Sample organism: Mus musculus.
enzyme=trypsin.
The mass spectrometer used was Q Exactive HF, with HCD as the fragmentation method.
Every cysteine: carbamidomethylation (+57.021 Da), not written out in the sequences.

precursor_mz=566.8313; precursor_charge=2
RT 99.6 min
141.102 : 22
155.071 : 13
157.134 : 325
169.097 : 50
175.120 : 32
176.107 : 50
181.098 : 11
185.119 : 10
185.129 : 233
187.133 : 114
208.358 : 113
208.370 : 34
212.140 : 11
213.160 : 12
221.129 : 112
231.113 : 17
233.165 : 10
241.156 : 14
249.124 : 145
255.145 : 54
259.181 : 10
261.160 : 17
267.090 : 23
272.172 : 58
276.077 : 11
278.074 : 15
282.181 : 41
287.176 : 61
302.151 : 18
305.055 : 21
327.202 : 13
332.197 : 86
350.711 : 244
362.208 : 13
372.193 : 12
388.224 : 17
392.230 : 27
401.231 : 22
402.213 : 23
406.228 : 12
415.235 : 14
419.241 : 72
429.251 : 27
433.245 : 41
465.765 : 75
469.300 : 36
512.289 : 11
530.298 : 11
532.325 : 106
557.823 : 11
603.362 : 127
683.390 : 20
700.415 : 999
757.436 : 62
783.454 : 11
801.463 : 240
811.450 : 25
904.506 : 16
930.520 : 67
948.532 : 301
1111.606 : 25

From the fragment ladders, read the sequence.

A precursor at m/z 566.8313 with charge 2+ means a neutral mass of 1131.648 Da.

y series, reading in from the C-terminus, initial value water plus a proton (19.018):
y1 175.120: +156.102 = R
y2 272.172: +97.052 = P
y3 419.241: +147.069 = F
y4 532.325: +113.084 = L/I
y5 603.362: +71.037 = A
y6 700.415: +97.053 = P
y7 801.463: +101.048 = T
y8 948.532: +147.069 = F
Whole peptide (MH+) minus the last y ion: 184.12 = a gap that fits A + L/I (order open)

The b-ion series, read from the N-terminus, with a start of 1.007 (one proton):
b2 185.129: +184.122 = a gap that fits A + L/I (order open)
b3 332.197: +147.068 = F
b4 433.245: +101.048 = T
b5 530.298: +97.053 = P

Putting the steps together: <184.122>FTPALFPR. This is not a full sequence. Any L could be I.

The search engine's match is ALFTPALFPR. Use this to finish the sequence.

AL accounts for the 184.122 gap (calc. 184.121).
The whole peptide comes to 1131.644 Da, against 1131.648 measured.

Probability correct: 0.99
Labelled peaks: 175.120 = y1, 272.172 = y2, 419.241 = y3, 532.325 = y4, 603.362 = y5, 700.415 = y6, 350.711 = y6++, 801.463 = y7, 401.231 = y7++, 948.532 = y8, 185.129 = b2, 332.197 = b3, 433.245 = b4, 530.298 = b5, 255.145 = y2-NH3, 402.213 = y3-NH3, 683.390 = y6-NH3, 783.454 = y7-H2O, 392.230 = y7-H2O++, 930.520 = y8-H2O, 465.765 = y8-H2O++, 415.235 = b4-H2O, 512.289 = b5-H2O, 157.134 = a2, 557.823 = precursor-H2O++, 141.102 = internal PA-CO, 169.097 = internal PA, 221.129 = internal FT-CO, 231.113 = internal FT-H2O, 233.165 = internal LF-CO, 249.124 = internal FT, 261.160 = internal LF, 282.181 = internal PAL, 362.208 = internal LFT, 429.251 = internal PALF